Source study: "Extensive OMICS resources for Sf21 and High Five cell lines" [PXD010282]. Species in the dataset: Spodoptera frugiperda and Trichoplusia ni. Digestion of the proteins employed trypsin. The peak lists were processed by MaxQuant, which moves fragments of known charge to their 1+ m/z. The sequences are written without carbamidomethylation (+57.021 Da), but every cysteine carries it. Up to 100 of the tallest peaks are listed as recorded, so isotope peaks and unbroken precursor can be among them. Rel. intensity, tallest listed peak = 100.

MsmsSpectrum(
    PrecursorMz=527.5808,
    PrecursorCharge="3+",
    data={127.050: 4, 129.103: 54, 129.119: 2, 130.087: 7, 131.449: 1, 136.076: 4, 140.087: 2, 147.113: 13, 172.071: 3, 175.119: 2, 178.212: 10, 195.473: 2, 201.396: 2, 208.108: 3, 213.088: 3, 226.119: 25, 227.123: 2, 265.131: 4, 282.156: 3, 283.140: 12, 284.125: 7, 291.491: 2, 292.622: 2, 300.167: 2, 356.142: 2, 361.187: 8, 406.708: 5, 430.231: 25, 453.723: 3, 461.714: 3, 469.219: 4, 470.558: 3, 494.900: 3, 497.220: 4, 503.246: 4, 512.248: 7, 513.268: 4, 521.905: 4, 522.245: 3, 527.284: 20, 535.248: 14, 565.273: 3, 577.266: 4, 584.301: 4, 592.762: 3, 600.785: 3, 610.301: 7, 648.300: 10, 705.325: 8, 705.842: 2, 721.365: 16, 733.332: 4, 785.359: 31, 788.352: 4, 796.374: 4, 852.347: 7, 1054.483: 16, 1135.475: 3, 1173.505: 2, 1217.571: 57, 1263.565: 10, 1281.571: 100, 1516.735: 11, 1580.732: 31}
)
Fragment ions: 129.103 = y1-H2O; 130.087 = y1-NH3; 147.113 = y1; 172.071 = b2; 213.088 = PD internal; 282.156 = b3-H2O; 283.140 = b3-NH3; 284.125 = PGE internal; 300.167 = b3; 356.142 = HAM(ox) internal; 430.231 = y4; 461.714 = y8^2; 470.558 = y12^3; 503.246 = y9-CH4SO^2; 512.248 = b5; 513.268 = y5-CH4SO; 521.905 = parent-NH3^3; 535.248 = y9^2; 577.266 = y5; 584.301 = y6-CH4SO; 592.762 = y10^2; 648.300 = y6; 721.365 = y7-CH4SO; 785.359 = y7; 796.374 = b7; 1217.571 = y11-CH4SO; 1263.565 = y11-H2O; 1281.571 = y11; 1580.732 = parent
Possible identities:
#1 GNKPDFHHAM(ox)PGEK - very high
Modified residues: oxidation on M10; Calculated mass: 1579.7202 Da; Mass error: +0.3 ppm; Explained intensity: 70%; Backbone bonds with an ion: 10 of 13; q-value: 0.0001; Protein: D-aminoacyl-tRNA deacylase (LOC113499693, A0A7E5W5Y8); Location: 88-101; Species: Trichoplusia ni